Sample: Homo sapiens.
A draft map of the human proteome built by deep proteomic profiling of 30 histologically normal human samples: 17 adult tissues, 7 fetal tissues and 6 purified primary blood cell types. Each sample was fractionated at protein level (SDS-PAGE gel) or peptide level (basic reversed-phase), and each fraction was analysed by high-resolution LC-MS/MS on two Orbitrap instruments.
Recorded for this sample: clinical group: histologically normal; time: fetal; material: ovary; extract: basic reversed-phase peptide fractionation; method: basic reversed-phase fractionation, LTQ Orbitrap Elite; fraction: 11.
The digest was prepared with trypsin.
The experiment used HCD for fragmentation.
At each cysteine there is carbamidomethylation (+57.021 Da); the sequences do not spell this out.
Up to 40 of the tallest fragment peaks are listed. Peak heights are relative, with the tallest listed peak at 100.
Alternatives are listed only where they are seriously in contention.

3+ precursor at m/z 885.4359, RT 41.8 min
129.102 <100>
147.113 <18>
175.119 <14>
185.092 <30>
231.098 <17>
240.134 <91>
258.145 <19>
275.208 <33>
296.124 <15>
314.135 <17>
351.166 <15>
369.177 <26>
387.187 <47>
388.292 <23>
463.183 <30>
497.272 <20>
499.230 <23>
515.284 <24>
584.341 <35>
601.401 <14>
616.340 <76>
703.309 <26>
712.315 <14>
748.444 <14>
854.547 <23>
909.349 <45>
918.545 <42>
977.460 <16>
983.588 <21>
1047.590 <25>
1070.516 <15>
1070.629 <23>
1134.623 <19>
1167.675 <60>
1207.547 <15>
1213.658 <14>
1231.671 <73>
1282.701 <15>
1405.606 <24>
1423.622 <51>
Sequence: EKEKPSYDTETDPSEGLM[+15.9949]NVLKK
Chance of being right: 0.99
Mods: oxidation on M18
Calculated mass: 2653.2793 Da
Precursor error: +2.5 ppm
Intensity explained: 90%
Protein match: Calcyclin-binding protein (CACYBP, Q9HB71)
Location: 175-197
Annotated peaks: 129.102 is y1-H2O; 147.113 is y1; 185.092 is b3-H2O^2; 231.098 is int. TE; 240.134 is b2-H2O; 258.145 is b2; 275.208 is y2; 296.124 is int. TDP-H2O; 314.135 is int. TDP; 369.177 is b3-H2O; 387.187 is b3; 388.292 is y3; 463.183 is int. PSYD; 497.272 is b4-H2O; 515.284 is b4; 584.341 is y11-CH4SO^2; 601.401 is y5; 616.340 is y11^2; 703.309 is b12-H2O^2; 712.315 is b12^2; 748.444 is y6; 854.547 is y8-CH4SO; 918.545 is y8; 977.460 is b8; 983.588 is y9-CH4SO; 1047.590 is y9; 1070.516 is y19^2; 1134.623 is y10; 1167.675 is y11-CH4SO; 1207.547 is b10; 1213.658 is y11-H2O; 1231.671 is y11; 1282.701 is y12-CH4SO; 1405.606 is b12-H2O; 1423.622 is b12